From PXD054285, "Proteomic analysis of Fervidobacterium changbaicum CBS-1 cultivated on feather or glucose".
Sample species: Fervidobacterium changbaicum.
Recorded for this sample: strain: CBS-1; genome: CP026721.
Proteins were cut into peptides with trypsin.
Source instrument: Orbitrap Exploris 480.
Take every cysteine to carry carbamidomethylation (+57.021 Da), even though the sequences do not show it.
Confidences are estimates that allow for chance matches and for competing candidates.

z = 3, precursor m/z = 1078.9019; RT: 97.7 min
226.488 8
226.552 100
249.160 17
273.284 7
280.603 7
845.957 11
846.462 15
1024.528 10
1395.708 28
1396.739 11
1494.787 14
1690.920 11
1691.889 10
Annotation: y9 = 1024.528, y13 = 1395.708, y14 +V = 1494.787, y16 +PV = 1690.920, y16(2+) = 845.957, a2 = 249.160, y16(2+)+i = 846.462
Interpretation: YLSDGIGVAVGLGLGGDPVVGTNVSEAFDTVKK
P(correct): 60%
Measured neutral mass: 3233.684 Da